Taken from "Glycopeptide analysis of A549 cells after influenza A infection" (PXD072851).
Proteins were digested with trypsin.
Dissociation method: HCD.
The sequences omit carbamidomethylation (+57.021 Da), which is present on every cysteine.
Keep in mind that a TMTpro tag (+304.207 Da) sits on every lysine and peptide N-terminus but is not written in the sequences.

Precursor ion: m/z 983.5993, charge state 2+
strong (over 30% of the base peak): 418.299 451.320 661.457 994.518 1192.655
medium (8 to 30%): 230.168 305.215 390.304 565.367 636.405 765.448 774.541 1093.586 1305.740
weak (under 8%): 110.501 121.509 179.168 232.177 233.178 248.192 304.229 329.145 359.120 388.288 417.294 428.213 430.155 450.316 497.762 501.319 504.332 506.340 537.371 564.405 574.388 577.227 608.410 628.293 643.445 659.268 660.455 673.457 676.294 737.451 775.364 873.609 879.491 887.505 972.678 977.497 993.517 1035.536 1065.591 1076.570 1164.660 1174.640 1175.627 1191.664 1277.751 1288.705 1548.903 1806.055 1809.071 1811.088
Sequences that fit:
* IFAENDVVIPLK - 0.99
Theoretical neutral mass: 1965.1796 Da; Precursor error: +2.3 ppm; Explained intensity: 86%; Backbone bonds with an ion: 11 of 11; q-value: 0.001; From protein: Carboxymethylenebutenolidase homolog (CMBL, Q96DG6); Protein positions: 174-185; Organism: Homo sapiens; Observed mass: 1965.184 Da; Peptide ends: one end was not made by the enzyme; Stretches of unproven order: none
Identified fragments: 305.215: cleaved tag, 329.145: NDV internal, 359.120: END internal, 390.304: a1, 418.299: b1, 428.213: NDVV internal, 430.155: AEND internal, 451.320: y1, 537.371: a2, 564.405: y2, 565.367: b2, 608.410: a3, 636.405: b3, 643.445: y3-H2O, 661.457: y3, 737.451: a4, 765.448: b4, 774.541: y4, 873.609: y5, 879.491: b5, 972.678: y6, 977.497: b6-NH3, 994.518: b6, 1065.591: a7, 1093.586: b7, 1164.660: a8, 1174.640: b8-H2O, 1175.627: b8-NH3, 1192.655: b8, 1277.751: a9, 1288.705: b9-NH3, 1305.740: b9, 1548.903: y11